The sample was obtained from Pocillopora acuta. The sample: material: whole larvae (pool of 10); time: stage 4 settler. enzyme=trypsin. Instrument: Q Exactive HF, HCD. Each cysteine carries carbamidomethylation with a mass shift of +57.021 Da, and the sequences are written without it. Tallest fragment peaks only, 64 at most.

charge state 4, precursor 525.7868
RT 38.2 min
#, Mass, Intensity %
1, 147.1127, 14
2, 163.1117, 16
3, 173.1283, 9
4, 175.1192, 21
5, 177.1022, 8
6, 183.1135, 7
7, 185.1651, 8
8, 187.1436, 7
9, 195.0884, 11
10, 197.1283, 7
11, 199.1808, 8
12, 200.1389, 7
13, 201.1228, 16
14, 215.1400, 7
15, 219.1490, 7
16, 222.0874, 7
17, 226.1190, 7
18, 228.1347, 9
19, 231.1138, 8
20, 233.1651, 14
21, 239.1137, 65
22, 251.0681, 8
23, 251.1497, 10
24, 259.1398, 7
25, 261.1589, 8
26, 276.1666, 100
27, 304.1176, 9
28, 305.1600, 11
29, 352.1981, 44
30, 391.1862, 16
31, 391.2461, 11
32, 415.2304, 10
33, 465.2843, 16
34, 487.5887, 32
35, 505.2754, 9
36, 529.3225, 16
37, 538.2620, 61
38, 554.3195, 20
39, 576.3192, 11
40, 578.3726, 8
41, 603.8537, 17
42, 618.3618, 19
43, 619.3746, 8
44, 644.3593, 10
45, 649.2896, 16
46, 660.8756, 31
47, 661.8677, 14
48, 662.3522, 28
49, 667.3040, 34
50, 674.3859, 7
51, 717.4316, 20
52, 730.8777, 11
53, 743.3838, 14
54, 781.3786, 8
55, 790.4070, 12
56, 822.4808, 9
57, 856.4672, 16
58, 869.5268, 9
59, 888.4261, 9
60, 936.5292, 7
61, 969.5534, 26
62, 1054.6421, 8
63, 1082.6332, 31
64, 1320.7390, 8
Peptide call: THLLIFRPEVNIEFDTR
Certainty: 0.99
Lower-ranked matches: none in contention
Theoretical neutral mass: 2099.1164 Da
Precursor mass error: +0.8 ppm
Bonds covered: 10 of 16
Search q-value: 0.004
Precursor neutral mass: 2099.118 Da
Order taken from the database: T1-H2, I5-E9, F14-D15
Fragment matches: 175.1192 y(1); 200.1389 int(NI-28); 228.1347 int(NI); 233.1651 int(IF-28); 239.1137 b(2); 251.1497 int(HL); 259.1398 y(2)-17; 261.1589 int(IF); 276.1666 y(2); 352.1981 b(3); 465.2843 b(4); 538.2620 y(4); 554.3195 b(9)^2; 603.8537 b(10)^2; 649.2896 y(5)-18; 660.8756 b(11)^2; 667.3040 y(5); 1320.7390 b(11)